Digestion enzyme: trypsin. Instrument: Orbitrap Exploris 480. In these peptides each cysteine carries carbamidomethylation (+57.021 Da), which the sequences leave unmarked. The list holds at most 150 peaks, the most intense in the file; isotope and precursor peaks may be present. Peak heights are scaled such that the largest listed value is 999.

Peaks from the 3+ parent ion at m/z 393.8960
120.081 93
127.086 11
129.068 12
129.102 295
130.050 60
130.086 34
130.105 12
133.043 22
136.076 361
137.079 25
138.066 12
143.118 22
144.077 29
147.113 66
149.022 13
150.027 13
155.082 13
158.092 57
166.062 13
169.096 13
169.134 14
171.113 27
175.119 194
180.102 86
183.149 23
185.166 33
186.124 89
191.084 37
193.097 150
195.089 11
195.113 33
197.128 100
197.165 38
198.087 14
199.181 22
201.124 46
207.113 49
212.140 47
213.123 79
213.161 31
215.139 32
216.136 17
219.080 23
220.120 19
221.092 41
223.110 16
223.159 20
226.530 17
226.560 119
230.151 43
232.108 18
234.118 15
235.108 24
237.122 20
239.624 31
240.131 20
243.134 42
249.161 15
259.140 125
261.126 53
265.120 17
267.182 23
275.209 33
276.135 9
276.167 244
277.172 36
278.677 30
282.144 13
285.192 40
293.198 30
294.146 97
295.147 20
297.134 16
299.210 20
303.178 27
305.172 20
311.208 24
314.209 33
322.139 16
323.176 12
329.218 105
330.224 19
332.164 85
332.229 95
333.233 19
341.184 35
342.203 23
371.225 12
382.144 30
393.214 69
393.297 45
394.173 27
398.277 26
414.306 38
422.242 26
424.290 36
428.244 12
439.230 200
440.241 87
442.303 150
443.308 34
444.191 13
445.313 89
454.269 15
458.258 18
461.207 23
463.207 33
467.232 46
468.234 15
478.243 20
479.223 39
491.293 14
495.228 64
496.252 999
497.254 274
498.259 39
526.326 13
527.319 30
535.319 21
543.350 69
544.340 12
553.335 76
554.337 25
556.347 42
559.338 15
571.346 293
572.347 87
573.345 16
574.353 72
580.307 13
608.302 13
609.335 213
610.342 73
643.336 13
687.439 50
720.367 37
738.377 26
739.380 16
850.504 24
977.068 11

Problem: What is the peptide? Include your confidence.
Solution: KTVLEIGYTR
Confidence in the match: 99%

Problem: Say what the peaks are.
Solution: 175.119 [y1], 276.167 [y2], 439.230 [y3], 220.120 [y3 2+], 496.252 [y4], 609.335 [y5], 305.172 [y5 2+], 738.377 [y6], 230.151 [b2], 329.218 [b3], 442.303 [b4], 571.346 [b5], 371.225 [b7 2+], 158.092 [y1-NH3], 259.140 [y2-NH3], 478.243 [y4-H2O], 479.223 [y4-NH3], 239.624 [y4-H2O 2+], 720.367 [y6-H2O], 212.140 [b2-H2O], 213.123 [b2-NH3], 311.208 [b3-H2O], 424.290 [b4-H2O], 553.335 [b5-H2O], 414.306 [a4], 543.350 [a5], 143.118 [int. IG-CO], 171.113 [int. IG], 185.166 [int. VL-CO], 193.097 [int. GY-CO], 201.124 [int. TV], 213.161 [int. VL], 215.139 [int. LE-CO], 221.092 [int. GY], 237.122 [int. YT-CO], 243.134 [int. LE], 265.120 [int. YT], 314.209 [int. TVL], 322.139 [int. GYT], 342.203 [int. VLE], 136.076 [immonium Y], 137.079 [immonium Y isotope], 277.172 [y2 isotope], 330.224 [b3 isotope], 443.308 [b4 isotope], 497.254 [y4 isotope], 498.259 [y4 2nd isotope], 554.337 [b5-H2O isotope], 572.347 [b5 isotope], 573.345 [b5 2nd isotope], 610.342 [y5 isotope], 739.380 [y6 isotope]

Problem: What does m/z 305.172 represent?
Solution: m/z 305.172 is assigned as y5 2+, that is, the last 5 residues (IGYTR), charge 2+.